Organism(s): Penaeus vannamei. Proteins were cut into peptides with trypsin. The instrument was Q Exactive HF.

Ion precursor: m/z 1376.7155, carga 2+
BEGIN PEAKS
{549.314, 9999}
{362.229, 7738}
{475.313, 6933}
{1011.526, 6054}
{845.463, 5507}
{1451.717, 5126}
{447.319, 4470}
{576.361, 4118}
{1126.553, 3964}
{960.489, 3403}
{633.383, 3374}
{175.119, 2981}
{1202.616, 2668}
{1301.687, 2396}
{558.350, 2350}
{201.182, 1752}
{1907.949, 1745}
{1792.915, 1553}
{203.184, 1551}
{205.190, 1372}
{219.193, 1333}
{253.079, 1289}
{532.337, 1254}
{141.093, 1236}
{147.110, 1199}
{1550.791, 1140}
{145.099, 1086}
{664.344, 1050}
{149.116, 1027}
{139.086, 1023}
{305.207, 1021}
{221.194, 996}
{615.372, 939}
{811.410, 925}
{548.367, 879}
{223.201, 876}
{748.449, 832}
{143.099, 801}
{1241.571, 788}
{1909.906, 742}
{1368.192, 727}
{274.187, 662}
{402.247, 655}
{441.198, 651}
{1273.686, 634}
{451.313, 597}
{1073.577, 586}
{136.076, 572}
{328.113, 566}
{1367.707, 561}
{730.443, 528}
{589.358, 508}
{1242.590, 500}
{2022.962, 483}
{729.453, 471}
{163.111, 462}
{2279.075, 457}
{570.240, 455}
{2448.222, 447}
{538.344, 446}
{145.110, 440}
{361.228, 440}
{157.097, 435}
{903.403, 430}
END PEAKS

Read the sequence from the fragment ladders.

The precursor at m/z 1376.7155, charge 2+, has a neutral mass of 2751.416 Da.

y-ion series, C-terminus onward, starting at 19.018 (water plus a proton):
y1 175.119: +156.101 = R
y2 274.187: +99.068 = V
y3 402.247: +128.060 = Q
y4 549.314: +147.067 = F
y5 664.344: +115.030 = D
y6 811.410: +147.066 = F
y8 1011.526: +200.116 = perhaps L/I + S, or T + V (order unknown)
y9 1126.553: +115.027 = D
y10 1241.571: +115.018 = D
y12 1451.717: +210.146 = perhaps L/I + P (order unknown)
y13 1550.791: +99.074 = V
y15 1792.915: +242.124 = perhaps E + L/I (order unknown)
y16 1907.949: +115.034 = D
y17 2022.962: +115.013 = maybe D
Between the last y ion and the whole peptide (MH+): 729.46 = residues left unassigned

Here is the b series, read from the N-terminus and starting from a proton (1.007):
b1 362.229: +361.222 = G with the terminal +304.21
b2 475.313: +113.084 = L/I
b3 576.361: +101.048 = T
b4 633.383: +57.022 = G
b5 730.443: +97.060 = P
b6 845.463: +115.020 = maybe D
b7 960.489: +115.026 = D
b8 1073.577: +113.088 = L/I
b9 1202.616: +129.039 = E
b10 1301.687: +99.071 = V

The steps fix [iTRAQ8plex]-GLTGP{115.020}DLEV{210.146}DD{200.116}FDFQVR, where a mass stands for residues that they leave open. L stands for leucine or isoleucine, which have the same mass.

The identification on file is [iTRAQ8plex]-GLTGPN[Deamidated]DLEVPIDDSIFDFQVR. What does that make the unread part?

115.020 = N[Deamidated] (calculated 115.027)
210.146 = PI (calculated 210.137)
200.116 = SI (calculated 200.116)
Whole peptide: calculated 2751.391 Da, measured 2751.416.

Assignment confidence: very likely, 90%
Peak assignments: 549.31: y4 | 362.23: b1 | 475.31: b2 | 1011.53: y8 | 845.46: b6 | 1451.72: y12 | 447.32: a2 | 576.36: b3 | 1126.55: y9 | 960.49: b7 | 633.38: b4 | 175.12: y1 | 1202.62: b9 | 1301.69: b10 | 558.35: b3-H2O | 1907.95: y16 | 1792.92: y15 | 1550.79: y13 | 664.34: y5 | 615.37: b4-H2O | 811.41: y6 | 548.37: a3 | 1241.57: y10 | 1368.19: precursor-NH3²⁺ | 274.19: y2 | 402.25: y3 | 441.20: internal-PN[Deamidated]DL | 1273.69: a10 | 1073.58: b8 | 328.11: internal-PN[Deamidated]D | 1367.71: precursor-H2O²⁺ | 730.44: b5 | 2022.96: y17 | 570.24: internal-PN[Deamidated]DLE